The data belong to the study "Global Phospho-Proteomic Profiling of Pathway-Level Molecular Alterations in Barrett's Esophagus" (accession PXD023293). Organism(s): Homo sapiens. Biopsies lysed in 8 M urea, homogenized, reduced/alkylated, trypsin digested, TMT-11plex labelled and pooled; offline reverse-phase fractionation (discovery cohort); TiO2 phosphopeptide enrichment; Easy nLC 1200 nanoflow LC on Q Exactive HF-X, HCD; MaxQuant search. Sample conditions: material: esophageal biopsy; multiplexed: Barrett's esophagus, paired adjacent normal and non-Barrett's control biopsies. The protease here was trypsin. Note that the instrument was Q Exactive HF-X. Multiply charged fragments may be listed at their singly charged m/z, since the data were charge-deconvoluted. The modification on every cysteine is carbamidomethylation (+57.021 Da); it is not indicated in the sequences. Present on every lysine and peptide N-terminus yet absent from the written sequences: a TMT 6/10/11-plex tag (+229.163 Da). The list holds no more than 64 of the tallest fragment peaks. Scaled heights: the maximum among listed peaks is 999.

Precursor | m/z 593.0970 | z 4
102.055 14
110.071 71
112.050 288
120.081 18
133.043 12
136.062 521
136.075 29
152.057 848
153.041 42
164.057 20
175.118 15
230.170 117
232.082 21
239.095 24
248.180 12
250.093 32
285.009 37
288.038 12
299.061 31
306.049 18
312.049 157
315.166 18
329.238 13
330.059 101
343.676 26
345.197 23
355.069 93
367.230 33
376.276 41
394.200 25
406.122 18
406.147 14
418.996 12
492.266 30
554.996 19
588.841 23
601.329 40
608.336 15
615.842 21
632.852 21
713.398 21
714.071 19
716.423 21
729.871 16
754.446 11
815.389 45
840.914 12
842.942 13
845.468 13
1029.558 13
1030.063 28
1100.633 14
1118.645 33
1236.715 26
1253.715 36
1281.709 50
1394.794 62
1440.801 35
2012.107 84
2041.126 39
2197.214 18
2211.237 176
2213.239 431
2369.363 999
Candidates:
* VKEESSYILESNRK, probability 90%
Elemental formula: C96[13C]12H180N23[15N]3O32 | Calculated monoisotopic mass: 2368.3571 Da | Mass error: +0.8 ppm | Matched intensity: 31% | Cleavages seen: 8 of 13 | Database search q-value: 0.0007 | Protein match: Protein RUFY3 (RUFY3, Q7L099) | Residues: 316-329 | Species: Homo sapiens | Measured neutral mass: 2368.359 Da | Order taken from the database: K2-E4, S11-R13
Fragment ions:
102.055: E immonium
136.075: Y immonium
230.170: tag ion
329.238: b1
367.230: y4^2
376.276: y1
588.841: precursor-NH3^4
713.398: y10^2
716.423: y4-NH3
754.446: b9^2
845.468: y5-NH3
1100.633: b6-H2O
1118.645: b6
1253.715: a7
1281.709: b7
1394.794: b8
2041.126: y13
2369.363: precursor